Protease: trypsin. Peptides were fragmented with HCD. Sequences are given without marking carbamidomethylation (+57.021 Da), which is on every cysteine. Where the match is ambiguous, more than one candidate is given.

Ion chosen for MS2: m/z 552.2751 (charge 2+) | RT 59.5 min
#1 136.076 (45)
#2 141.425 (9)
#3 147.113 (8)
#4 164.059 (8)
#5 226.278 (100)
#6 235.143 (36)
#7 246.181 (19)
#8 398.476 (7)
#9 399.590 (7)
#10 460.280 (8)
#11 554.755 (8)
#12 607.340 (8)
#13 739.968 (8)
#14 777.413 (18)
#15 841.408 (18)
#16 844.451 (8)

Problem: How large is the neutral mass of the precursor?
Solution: The value is 1102.536 Da, the product of (m/z − 1.00728) and 2.

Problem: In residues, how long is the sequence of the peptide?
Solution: 9 residues in total.

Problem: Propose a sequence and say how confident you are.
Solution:
1) VYSM[Oxidation]FVDVK (confidence 99%)

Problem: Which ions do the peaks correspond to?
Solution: 136.08: Imm-Y, 235.14: a2, 246.18: y2, 777.41: y7-CH4SO, 841.41: y7, 147.11: y1, 607.34: y5, 460.28: y4

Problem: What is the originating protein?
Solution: RuvB-like helicase (CHLRE_10g442700v5, A8II71, Chlamydomonas reinhardtii), residues 428 to 436.